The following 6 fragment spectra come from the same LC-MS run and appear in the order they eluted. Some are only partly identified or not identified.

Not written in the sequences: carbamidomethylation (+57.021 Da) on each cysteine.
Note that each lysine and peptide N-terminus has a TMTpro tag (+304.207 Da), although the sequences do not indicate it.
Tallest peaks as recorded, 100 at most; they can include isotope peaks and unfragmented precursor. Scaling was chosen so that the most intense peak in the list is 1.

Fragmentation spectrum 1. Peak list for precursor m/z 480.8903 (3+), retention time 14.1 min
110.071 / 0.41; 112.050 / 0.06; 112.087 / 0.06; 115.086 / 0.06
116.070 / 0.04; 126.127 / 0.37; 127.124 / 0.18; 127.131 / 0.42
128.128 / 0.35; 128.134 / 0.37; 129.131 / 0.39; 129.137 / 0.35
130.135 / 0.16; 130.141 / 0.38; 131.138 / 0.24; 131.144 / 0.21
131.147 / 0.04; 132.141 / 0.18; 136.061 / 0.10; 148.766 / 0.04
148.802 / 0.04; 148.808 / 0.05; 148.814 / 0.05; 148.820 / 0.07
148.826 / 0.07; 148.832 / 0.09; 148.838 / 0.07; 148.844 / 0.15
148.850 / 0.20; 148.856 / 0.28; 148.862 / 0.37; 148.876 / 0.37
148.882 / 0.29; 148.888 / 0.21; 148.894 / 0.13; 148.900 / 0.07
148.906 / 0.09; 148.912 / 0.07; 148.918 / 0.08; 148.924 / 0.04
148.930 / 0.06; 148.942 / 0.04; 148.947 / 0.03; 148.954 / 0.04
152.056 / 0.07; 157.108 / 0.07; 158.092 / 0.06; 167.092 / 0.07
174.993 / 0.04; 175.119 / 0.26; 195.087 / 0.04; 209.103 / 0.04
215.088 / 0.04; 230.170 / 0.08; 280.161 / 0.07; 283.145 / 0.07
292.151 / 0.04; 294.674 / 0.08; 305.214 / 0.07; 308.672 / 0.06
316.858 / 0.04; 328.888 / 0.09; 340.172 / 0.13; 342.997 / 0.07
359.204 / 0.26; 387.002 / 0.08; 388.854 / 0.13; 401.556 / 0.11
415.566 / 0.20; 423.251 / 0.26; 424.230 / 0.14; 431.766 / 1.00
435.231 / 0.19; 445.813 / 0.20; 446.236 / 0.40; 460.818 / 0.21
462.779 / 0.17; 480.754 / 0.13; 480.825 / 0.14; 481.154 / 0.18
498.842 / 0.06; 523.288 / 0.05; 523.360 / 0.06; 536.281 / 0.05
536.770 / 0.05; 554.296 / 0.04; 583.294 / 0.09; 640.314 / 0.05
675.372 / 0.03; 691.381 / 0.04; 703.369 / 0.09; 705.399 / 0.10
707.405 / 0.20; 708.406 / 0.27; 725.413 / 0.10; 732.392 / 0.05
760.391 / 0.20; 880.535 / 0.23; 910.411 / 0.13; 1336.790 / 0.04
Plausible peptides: {"QGS(+79.97)GSGHSPSR": "very likely, 95%"}
Error: +0.8 ppm | Cleavages seen: 5 of 10 | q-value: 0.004
Identified fragments: 175.119 -> y1, 359.204 -> y3, 446.236 -> y4, 583.294 -> y5, 292.151 -> y5^2, 640.314 -> y6, 157.108 -> y1-H2O, 158.092 -> y1-NH3, 283.145 -> y5-H2O^2, 910.411 -> y10-H3PO4, 703.369 -> b5-H3PO4, 760.391 -> b6-H3PO4, 110.071 -> immonium H, 112.087 -> immonium R-NH3, 305.214 -> whole tag, 126.127 -> tag reporter, 127.124 -> tag reporter, 127.131 -> tag reporter, 128.128 -> tag reporter, 128.134 -> tag reporter, 129.131 -> tag reporter, 129.137 -> tag reporter, 130.135 -> tag reporter, 130.141 -> tag reporter, 131.138 -> tag reporter, 131.144 -> tag reporter, 131.147 -> tag reporter, 132.141 -> tag reporter

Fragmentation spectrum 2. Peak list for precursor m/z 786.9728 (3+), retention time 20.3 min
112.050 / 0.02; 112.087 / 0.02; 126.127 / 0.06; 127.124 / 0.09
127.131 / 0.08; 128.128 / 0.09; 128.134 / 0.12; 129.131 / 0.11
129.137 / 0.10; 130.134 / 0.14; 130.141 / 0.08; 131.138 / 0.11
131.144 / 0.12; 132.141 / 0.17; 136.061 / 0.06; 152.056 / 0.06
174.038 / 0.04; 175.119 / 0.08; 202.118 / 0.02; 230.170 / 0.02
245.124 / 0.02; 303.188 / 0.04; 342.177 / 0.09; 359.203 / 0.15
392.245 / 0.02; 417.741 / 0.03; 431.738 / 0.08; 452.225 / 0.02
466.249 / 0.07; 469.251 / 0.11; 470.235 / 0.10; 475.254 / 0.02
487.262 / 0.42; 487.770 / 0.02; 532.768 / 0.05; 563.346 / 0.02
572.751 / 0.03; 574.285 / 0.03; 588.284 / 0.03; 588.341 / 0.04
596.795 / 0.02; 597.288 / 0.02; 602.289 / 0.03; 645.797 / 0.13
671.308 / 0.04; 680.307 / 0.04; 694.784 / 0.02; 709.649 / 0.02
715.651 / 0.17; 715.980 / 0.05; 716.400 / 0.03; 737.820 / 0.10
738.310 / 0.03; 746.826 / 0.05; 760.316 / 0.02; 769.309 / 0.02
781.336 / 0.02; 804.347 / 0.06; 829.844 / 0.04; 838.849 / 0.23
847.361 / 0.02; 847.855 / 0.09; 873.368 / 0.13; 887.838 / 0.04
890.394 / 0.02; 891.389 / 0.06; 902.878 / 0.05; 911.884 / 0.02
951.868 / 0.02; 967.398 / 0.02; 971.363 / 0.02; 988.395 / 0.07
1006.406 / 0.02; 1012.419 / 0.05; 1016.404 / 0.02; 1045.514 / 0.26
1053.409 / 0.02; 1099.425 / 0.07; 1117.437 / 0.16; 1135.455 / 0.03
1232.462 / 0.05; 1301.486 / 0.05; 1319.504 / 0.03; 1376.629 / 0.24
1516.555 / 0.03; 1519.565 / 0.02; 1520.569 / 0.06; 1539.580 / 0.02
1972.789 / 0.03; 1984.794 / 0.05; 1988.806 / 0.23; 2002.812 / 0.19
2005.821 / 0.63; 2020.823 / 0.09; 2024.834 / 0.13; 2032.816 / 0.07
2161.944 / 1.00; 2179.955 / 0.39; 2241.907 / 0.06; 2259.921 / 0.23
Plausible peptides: {"SGRQES(+79.97)DEDSDS(+79.97)DQPSR": "likely, 70%", "SGRQES(+79.97)DEDS(+79.97)DSDQPSR": "long shot, 25%"}
Identified fragments (best match): 175.119 -> y1, 359.203 -> y3, 487.262 -> y4, 602.289 -> y5, 392.245 -> b1, 303.188 -> b3^2, 431.738 -> b5^2, 572.751 -> b7^2, 694.784 -> b9^2, 245.124 -> y2-NH3, 342.177 -> y3-NH3, 469.251 -> y4-H2O, 470.235 -> y4-NH3, 671.308 -> y6-H3PO4, 873.368 -> y8-H3PO4, 988.395 -> y9-H3PO4, 1117.437 -> y10-H3PO4, 1232.462 -> y11-H3PO4, 588.341 -> b3-NH3, 716.400 -> b4-NH3, 466.249 -> b6-H3PO4^2, 588.284 -> b8-H3PO4^2, 645.797 -> b9-H3PO4^2, 746.826 -> b11-H3PO4^2, 887.838 -> b13-H3PO4^2, 951.868 -> b14-H3PO4^2, 112.087 -> immonium R-NH3, 126.127 -> tag reporter, 127.124 -> tag reporter, 127.131 -> tag reporter, 128.128 -> tag reporter, 128.134 -> tag reporter, 129.131 -> tag reporter, 129.137 -> tag reporter, 130.134 -> tag reporter, 130.141 -> tag reporter, 131.138 -> tag reporter, 131.144 -> tag reporter, 132.141 -> tag reporter

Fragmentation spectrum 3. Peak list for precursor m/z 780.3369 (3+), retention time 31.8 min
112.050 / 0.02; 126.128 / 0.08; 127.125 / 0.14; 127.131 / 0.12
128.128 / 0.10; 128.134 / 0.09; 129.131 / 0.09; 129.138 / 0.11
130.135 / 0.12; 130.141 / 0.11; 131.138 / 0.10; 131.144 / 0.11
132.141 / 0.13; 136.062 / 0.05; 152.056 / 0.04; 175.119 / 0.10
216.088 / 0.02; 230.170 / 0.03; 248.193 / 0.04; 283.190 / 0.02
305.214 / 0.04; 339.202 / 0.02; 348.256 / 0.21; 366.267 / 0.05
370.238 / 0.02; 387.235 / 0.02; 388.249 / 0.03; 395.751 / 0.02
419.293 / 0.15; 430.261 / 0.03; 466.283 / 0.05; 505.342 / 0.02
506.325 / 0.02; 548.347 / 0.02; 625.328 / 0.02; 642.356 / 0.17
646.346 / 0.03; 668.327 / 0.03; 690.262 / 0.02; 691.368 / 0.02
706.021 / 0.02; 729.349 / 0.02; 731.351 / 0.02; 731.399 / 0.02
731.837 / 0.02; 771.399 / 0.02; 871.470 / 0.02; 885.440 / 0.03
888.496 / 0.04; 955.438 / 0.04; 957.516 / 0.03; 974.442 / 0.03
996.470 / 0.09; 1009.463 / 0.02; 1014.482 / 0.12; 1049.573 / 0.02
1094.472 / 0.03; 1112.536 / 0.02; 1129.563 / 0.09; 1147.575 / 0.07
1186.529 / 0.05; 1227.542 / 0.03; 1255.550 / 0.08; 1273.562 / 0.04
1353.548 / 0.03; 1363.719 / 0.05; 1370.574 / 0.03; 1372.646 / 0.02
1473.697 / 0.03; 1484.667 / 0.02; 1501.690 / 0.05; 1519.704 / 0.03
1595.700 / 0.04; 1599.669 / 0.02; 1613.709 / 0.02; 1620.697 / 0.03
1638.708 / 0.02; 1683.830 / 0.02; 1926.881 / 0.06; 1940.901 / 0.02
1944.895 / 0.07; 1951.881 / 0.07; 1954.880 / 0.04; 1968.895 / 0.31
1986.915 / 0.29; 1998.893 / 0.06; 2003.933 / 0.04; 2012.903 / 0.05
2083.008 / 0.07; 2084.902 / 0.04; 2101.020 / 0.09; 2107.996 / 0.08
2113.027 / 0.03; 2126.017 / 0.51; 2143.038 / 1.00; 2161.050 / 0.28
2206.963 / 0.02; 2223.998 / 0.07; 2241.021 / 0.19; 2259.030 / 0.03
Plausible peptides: {"SRS(+79.97)RDS(+79.97)GDENEPIQER": "toss-up, 45%", "S(+79.97)RSRDS(+79.97)GDENEPIQER": "toss-up, 45%"}
Identified fragments (best match): 175.119 -> y1, 642.356 -> y5, 771.399 -> y6, 885.440 -> y7, 1014.482 -> y8, 1186.529 -> y10, 548.347 -> b2, 625.328 -> y5-NH3, 996.470 -> y8-H2O, 1255.550 -> y11-H3PO4, 1370.574 -> y12-H3PO4, 387.235 -> b4-H3PO4^2, 888.496 -> b5-H3PO4, 1227.542 -> b8-H3PO4, 1599.669 -> b11-H3PO4, 305.214 -> whole tag, 126.128 -> tag reporter, 127.125 -> tag reporter, 127.131 -> tag reporter, 128.128 -> tag reporter, 128.134 -> tag reporter, 129.131 -> tag reporter, 129.138 -> tag reporter, 130.135 -> tag reporter, 130.141 -> tag reporter, 131.138 -> tag reporter, 131.144 -> tag reporter, 132.141 -> tag reporter

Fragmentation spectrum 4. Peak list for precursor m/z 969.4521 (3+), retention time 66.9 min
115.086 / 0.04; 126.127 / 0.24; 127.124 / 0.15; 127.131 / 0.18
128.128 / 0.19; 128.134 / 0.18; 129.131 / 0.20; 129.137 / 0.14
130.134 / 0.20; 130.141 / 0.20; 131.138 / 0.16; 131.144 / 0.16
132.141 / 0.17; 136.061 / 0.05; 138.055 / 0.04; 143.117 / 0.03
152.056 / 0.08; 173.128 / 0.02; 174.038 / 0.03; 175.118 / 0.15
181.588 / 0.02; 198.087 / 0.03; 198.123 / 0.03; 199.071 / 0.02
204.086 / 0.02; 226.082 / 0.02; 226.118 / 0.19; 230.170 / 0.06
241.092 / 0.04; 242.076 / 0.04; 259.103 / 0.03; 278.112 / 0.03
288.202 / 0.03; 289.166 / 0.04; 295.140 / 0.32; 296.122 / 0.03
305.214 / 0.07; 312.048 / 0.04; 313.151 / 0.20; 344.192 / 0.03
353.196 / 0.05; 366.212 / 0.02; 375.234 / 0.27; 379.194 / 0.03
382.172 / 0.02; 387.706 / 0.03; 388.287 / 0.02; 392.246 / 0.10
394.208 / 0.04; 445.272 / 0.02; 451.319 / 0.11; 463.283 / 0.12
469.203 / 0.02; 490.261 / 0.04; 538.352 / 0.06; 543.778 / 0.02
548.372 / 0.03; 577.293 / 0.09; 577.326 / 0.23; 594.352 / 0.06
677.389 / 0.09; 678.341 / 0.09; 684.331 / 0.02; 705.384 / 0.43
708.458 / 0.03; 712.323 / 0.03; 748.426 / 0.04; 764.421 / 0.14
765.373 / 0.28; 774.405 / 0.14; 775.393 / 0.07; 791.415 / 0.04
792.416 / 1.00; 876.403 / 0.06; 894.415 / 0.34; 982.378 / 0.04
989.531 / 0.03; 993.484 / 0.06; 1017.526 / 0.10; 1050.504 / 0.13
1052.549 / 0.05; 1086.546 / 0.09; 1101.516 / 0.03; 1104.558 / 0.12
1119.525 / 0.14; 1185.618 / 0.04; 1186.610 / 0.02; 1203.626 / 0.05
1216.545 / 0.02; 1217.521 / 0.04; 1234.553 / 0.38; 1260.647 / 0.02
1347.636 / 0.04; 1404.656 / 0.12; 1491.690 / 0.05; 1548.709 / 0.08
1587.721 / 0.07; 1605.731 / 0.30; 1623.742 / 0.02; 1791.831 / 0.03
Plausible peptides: {"SANQSPQSVGGSGIDS(+79.97)GVESTSDSLR": "near certain, 99%"}
Error: +2.8 ppm | Cleavages seen: 19 of 25 | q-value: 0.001
Identified fragments: 175.118 -> y1, 288.202 -> y2, 375.234 -> y3, 490.261 -> y4, 577.293 -> y5, 678.341 -> y6, 765.373 -> y7, 894.415 -> y8, 993.484 -> y9, 1050.504 -> y10, 392.246 -> b1, 463.283 -> b2, 577.326 -> b3, 705.384 -> b4, 792.416 -> b5, 1017.526 -> b7, 1104.558 -> b8, 1203.626 -> b9, 1260.647 -> b10, 876.403 -> y8-H2O, 1119.525 -> y11-H3PO4, 1234.553 -> y12-H3PO4, 1347.636 -> y13-H3PO4, 1404.656 -> y14-H3PO4, 1491.690 -> y15-H3PO4, 1548.709 -> y16-H3PO4, 1605.731 -> y17-H3PO4, 1791.831 -> y19-H3PO4, 445.272 -> b2-H2O, 774.405 -> b5-H2O, 775.393 -> b5-NH3, 1086.546 -> b8-H2O, 1185.618 -> b9-H2O, 677.389 -> a4, 764.421 -> a5, 989.531 -> a7, 198.123 -> int(PQ-CO), 226.118 -> int(PQ), 259.103 -> int(GGSG), 295.140 -> int(QSP-H2O), 313.151 -> int(QSP), 305.214 -> whole tag, 126.127 -> tag reporter, 127.124 -> tag reporter, 127.131 -> tag reporter, 128.128 -> tag reporter, 128.134 -> tag reporter, 129.131 -> tag reporter, 129.137 -> tag reporter, 130.134 -> tag reporter, 130.141 -> tag reporter, 131.138 -> tag reporter, 131.144 -> tag reporter, 132.141 -> tag reporter

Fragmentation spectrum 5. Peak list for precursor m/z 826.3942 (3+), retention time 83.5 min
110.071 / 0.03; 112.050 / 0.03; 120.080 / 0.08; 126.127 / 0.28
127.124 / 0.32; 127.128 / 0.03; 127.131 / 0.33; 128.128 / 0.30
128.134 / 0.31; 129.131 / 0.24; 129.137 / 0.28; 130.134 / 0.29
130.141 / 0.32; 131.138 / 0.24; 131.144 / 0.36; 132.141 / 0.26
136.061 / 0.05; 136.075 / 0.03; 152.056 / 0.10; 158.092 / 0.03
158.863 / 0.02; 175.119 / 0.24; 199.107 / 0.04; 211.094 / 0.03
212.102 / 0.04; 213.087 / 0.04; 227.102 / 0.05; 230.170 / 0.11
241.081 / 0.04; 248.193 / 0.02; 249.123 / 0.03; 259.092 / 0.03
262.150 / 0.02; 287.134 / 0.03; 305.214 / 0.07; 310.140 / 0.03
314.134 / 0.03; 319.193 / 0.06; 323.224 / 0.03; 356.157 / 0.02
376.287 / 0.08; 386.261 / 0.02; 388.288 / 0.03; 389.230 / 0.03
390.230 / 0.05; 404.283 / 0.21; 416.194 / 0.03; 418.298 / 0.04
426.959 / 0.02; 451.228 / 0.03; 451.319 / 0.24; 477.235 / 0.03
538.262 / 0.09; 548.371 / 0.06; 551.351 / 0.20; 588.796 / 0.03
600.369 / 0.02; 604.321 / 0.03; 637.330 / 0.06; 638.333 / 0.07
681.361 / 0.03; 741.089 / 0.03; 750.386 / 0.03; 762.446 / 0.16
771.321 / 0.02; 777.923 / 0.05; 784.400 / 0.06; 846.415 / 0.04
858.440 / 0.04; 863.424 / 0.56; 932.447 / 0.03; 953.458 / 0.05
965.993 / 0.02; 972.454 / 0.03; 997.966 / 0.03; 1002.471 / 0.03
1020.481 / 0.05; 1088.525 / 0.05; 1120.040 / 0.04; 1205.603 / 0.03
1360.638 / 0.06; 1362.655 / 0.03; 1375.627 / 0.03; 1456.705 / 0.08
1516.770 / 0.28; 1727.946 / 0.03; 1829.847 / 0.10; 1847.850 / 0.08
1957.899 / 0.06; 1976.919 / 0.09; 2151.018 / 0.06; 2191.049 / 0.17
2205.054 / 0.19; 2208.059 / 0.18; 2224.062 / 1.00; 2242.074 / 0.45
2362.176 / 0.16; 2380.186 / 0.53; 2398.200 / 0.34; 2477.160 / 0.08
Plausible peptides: {"VFPNPESERSS(+79.97)PEVSFER": "very likely, 85%", "VFPNPESERS(+79.97)SPEVSFER": "long shot, 5%"}
Error: +0.5 ppm | Cleavages seen: 8 of 17
Identified fragments (best match): 175.119 -> y1, 451.228 -> y3, 538.262 -> y4, 637.330 -> y5, 863.424 -> y7, 404.283 -> b1, 551.351 -> b2, 762.446 -> b4, 158.092 -> y1-NH3, 287.134 -> y2-NH3, 932.447 -> y8-H3PO4, 1516.770 -> b11-H3PO4, 376.287 -> a1, 2477.160 -> p, 314.134 -> int(PES), 120.080 -> immonium F, 305.214 -> whole tag, 126.127 -> tag reporter, 127.124 -> tag reporter, 127.128 -> tag reporter, 127.131 -> tag reporter, 128.128 -> tag reporter, 128.134 -> tag reporter, 129.131 -> tag reporter, 129.137 -> tag reporter, 130.134 -> tag reporter, 130.141 -> tag reporter, 131.138 -> tag reporter, 131.144 -> tag reporter, 132.141 -> tag reporter

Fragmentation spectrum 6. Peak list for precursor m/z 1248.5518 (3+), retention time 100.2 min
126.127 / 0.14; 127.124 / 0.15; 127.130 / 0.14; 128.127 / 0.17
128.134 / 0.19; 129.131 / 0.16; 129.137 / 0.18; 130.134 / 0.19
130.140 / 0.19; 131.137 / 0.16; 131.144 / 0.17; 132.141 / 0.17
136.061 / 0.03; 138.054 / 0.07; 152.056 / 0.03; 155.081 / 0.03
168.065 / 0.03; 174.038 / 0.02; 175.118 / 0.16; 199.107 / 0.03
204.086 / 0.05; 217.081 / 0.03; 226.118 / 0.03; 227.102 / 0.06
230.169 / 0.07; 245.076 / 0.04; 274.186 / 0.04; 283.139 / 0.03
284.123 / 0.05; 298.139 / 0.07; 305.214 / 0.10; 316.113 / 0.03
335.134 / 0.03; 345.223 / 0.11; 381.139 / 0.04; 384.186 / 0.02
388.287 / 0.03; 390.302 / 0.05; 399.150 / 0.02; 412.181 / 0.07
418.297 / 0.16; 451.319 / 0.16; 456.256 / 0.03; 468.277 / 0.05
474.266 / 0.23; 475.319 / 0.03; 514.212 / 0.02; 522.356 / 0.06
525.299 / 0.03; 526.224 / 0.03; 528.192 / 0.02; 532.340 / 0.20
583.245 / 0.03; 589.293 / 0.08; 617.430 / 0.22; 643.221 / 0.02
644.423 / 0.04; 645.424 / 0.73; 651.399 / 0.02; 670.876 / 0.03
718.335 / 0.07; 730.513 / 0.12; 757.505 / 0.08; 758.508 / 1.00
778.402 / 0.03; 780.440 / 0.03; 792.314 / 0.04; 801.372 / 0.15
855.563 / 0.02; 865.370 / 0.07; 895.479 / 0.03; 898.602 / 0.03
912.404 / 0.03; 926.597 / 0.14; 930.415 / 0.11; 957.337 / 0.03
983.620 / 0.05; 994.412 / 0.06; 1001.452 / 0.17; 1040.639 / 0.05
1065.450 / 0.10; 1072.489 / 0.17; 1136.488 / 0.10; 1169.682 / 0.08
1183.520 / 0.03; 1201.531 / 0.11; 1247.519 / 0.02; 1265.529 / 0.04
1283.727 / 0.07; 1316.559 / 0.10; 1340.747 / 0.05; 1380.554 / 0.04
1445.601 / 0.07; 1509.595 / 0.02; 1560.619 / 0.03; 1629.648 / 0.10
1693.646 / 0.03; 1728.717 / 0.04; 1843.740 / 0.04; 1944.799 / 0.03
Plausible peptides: {"LGGLLPAGGENGPEATDVS(+79.97)DEDEAAEM(+15.99)EDEAVR": "likely, 80%", "LGGLLPAGGENGPEAT(+79.97)DVSDEDEAAEM(+15.99)EDEAVR": "long shot, 20%"}
Identified fragments (best match): 175.118 -> y1, 274.186 -> y2, 345.223 -> y3, 474.266 -> y4, 589.293 -> y5, 718.335 -> y6, 865.370 -> y7, 994.412 -> y8, 1065.450 -> y9, 1136.488 -> y10, 1265.529 -> y11, 1380.554 -> y12, 1509.595 -> y13, 418.297 -> b1, 475.319 -> b2, 532.340 -> b3, 645.424 -> b4, 758.508 -> b5, 855.563 -> b6, 926.597 -> b7, 983.620 -> b8, 1040.639 -> b9, 1169.682 -> b10, 1283.727 -> b11, 1340.747 -> b12, 456.256 -> y4-H2O, 801.372 -> y7-CH4SO, 930.415 -> y8-CH4SO, 1001.452 -> y9-CH4SO, 1072.489 -> y10-CH4SO, 1201.531 -> y11-CH4SO, 1316.559 -> y12-CH4SO, 1445.601 -> y13-CH4SO, 1560.619 -> y14-CH4SO, 1693.646 -> y15-H3PO4, 390.302 -> a1, 617.430 -> a4, 730.513 -> a5, 898.602 -> a7, 155.081 -> int(GP), 199.107 -> int(PE-CO), 217.081 -> int(TD), 226.118 -> int(PAG), 227.102 -> int(PE), 245.076 -> int(DE), 283.139 -> int(PAGG), 284.123 -> int(GPE), 298.139 -> int(PEA), 316.113 -> int(DEA), 412.181 -> int(PAGGE), 514.212 -> int(PEATD), 526.224 -> int(PAGGEN), 305.214 -> whole tag, 126.127 -> tag reporter, 127.124 -> tag reporter, 127.130 -> tag reporter, 128.127 -> tag reporter, 128.134 -> tag reporter, 129.131 -> tag reporter, 129.137 -> tag reporter, 130.134 -> tag reporter, 130.140 -> tag reporter, 131.137 -> tag reporter, 131.144 -> tag reporter, 132.141 -> tag reporter

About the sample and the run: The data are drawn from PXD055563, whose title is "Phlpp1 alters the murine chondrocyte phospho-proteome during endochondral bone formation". The sample was obtained from Mus musculus. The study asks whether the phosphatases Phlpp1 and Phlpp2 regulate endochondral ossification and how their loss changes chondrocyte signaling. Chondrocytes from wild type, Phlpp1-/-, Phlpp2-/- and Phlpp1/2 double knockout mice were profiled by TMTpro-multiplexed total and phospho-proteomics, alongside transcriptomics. Sample details: material: chondrocytes; extract: phosphopeptide enriched (Fe-NTA); fraction: 07. Peptides were produced with trypsin as the protease. MS used: Orbitrap Fusion Lumos.